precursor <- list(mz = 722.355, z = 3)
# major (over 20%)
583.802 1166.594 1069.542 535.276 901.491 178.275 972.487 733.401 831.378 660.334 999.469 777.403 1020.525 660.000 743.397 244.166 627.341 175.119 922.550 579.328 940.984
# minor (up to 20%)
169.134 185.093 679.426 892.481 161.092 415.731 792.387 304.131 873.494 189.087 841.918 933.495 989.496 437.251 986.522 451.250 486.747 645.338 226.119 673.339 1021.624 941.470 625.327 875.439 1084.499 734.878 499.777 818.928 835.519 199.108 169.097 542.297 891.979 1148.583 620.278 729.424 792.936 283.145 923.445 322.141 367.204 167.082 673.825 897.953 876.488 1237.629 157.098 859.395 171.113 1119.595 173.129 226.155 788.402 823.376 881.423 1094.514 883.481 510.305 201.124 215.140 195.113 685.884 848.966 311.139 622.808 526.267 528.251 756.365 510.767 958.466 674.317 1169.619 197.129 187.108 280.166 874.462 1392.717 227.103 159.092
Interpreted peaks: internal PS-CO at 157.10, internal PS-H2O at 167.08, internal PA at 169.10, internal PV-CO at 169.13, internal PS at 185.09, internal PP at 195.11, internal PV at 197.13, y3++ at 199.11, internal GPA at 226.12, internal QGP at 283.15, b8-H3PO4++ at 367.20, b9-H3PO4++ at 415.73, b10-H3PO4++ at 451.25, y8++ at 486.75, b11-H3PO4++ at 499.78, b5 at 510.31, y9-H2O++ at 526.27, y4 at 528.25, y9++ at 535.28, internal PPSFI at 542.30, b6-H3PO4 at 579.33, y10++ at 583.80, internal PPSFIM at 673.34, b8-H3PO4 at 733.40, y6 at 788.40, b8 at 831.38, y7 at 875.44, b10-H3PO4 at 901.49, y8 at 972.49, b10 at 999.47, y9 at 1069.54, y10-H2O at 1148.58, y10 at 1166.59, y11 at 1237.63
Plausible peptides:
1) KQGPVS(ph)PGPAPPPSFIMSYK (prob. 99%)
Modifications: phosphorylation on S6; Molecular formula: C97H150N23O29PS; Theoretical neutral mass: 2164.0428 Da; Share of listed intensity explained: 50%; Backbone bonds with an ion: 10 of 19; Observed mass: 2164.043 Da

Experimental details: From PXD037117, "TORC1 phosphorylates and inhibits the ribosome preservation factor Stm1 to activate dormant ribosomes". The study's record names Saccharomyces cerevisiae and Homo sapiens. Instrument for these spectra: Orbitrap Fusion Lumos.